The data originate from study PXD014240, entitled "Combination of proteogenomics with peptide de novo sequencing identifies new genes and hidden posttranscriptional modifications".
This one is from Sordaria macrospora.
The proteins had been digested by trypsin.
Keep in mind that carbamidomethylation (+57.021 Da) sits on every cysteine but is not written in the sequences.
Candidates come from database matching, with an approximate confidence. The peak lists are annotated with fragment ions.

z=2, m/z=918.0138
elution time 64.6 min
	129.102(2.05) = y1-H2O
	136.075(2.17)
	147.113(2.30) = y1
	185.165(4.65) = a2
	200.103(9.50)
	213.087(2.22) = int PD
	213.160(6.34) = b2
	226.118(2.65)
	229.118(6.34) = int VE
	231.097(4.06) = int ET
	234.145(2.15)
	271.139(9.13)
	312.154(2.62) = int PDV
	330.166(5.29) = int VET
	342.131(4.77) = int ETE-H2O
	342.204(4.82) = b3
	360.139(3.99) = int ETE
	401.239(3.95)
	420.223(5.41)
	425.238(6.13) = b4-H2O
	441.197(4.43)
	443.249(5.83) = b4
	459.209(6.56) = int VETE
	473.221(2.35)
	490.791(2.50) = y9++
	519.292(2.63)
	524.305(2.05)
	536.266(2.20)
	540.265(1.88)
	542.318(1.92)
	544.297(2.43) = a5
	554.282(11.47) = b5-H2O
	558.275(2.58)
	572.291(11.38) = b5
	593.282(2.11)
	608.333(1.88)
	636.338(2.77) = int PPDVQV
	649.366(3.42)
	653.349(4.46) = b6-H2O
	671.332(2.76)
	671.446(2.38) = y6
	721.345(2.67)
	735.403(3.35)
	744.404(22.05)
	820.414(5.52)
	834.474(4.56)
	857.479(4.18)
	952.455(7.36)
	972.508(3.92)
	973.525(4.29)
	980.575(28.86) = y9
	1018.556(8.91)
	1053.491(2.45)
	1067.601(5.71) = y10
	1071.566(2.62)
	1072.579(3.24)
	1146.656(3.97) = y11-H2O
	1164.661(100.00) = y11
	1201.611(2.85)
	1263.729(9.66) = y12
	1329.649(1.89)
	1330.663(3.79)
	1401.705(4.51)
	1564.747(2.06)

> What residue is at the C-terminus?
Lysine, symbol K.

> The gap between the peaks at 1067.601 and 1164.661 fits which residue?
Observed 97.060, residue mass 97.053, matched to proline (P).

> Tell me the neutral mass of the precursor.
1834.013 Da, where the mass equals 2 times (m/z − 1.00728).

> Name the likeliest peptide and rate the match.
LVETEVPSPPDVQVVVK 99%
Likely co-fragmented peptide: AQAYAEEVDIPQVWSK (2+, m/z 917.46): b2 (200.103) | y2 (234.145) | b3 (271.139) | y3 (420.223) | y4 (519.292) | y6 (744.404) | y8 (972.508)